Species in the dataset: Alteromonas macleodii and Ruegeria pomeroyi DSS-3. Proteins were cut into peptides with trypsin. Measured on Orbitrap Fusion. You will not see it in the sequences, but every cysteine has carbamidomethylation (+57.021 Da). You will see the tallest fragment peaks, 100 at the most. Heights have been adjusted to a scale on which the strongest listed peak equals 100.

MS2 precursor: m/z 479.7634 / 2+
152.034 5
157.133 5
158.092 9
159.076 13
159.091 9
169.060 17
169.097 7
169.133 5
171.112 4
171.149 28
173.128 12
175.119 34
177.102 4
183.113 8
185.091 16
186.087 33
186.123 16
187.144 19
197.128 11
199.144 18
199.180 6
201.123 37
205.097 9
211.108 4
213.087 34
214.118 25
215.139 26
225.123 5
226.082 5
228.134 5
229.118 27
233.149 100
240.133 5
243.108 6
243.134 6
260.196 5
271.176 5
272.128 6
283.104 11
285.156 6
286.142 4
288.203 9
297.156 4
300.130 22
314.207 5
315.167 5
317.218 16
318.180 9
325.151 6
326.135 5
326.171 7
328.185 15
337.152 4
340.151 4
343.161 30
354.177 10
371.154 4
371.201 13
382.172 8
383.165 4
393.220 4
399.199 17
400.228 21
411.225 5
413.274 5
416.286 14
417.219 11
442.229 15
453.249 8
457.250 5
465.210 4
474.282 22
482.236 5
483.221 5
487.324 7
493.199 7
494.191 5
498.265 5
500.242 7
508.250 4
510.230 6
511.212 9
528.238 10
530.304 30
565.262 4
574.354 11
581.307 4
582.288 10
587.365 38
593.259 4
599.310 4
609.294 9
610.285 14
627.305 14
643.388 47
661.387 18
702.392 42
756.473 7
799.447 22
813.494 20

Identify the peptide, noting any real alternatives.
1. GQNVEVVTL - 99%

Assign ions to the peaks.
y2 = 233.149 | b2 = 186.087 | int. NVE = 343.161 | y2-H2O = 215.139 | b3 = 300.130 | b2-NH3 = 169.060 | b4 = 399.199 | int. VEV = 328.185 | int. NVEV = 442.229 | b6-NH3 = 610.285 | b6 = 627.305 | a4 = 371.201 | b3-NH3 = 283.104 | b5 = 528.238 | b6-H2O = 609.294 | b5-NH3 = 511.212 | a2 = 158.092 | b4-NH3 = 382.172 | a5 = 500.242 | b5-H2O = 510.230 | int. NVE-H2O = 325.151 | y4-H2O = 413.274 | y3-H2O = 314.207 | a6 = 599.310

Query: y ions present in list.
y2.

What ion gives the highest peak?
The ion observed at m/z 233.149 is y2. It represents the last 2 residues (TL), charge 1+.

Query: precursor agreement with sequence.
The theoretical value, m/z 479.7638, yields a relative error of -0.9 ppm.

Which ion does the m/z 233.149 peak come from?
The ion y2 accounts for m/z 233.149: the last 2 residues (TL), charge 1+.